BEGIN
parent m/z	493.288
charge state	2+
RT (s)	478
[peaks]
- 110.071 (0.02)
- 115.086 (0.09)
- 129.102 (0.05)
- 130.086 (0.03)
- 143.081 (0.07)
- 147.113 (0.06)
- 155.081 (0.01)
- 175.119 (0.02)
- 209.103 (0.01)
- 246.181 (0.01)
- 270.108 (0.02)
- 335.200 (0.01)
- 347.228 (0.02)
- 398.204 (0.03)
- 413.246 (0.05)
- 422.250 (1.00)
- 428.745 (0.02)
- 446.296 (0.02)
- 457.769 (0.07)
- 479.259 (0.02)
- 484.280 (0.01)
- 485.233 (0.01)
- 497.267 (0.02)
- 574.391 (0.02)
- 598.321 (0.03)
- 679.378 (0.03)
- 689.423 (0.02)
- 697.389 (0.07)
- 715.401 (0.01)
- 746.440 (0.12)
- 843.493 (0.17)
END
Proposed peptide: AAPGDKVTVK
Confidence: 99%
Mods: none
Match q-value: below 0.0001
Protein: Uncharacterized protein (Amuc_1569, B2ULK3)
Residues: 61-70
Precursor neutral mass: 984.561 Da
Residues whose order the peaks leave open: none
Identified fragments: a2 at 115.086, y1-H2O at 129.102, y1-NH3 at 130.086, b2 at 143.081, y1 at 147.113, int. PG at 155.081, y2 at 246.181, int. PGD at 270.108, y3 at 347.228, int. PGDK at 398.204, y8-H2O++ at 413.246, y8++ at 422.250, y4 at 446.296, y9++ at 457.769, p-H2O++ at 484.280, y5 at 574.391, int. PGDKVT at 598.321, y6 at 689.423, y7 at 746.440, y8 at 843.493

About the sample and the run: The specimen is from Akkermansia muciniphila ATCC BAA-835. The sample: strain: MucT (ATCC BAA-835); material: cells; medium: basal medium; treatment: vehicle control; time: 12 h. Proteins were proteolysed with trypsin. Acquired on Orbitrap Exploris 480 with HCD.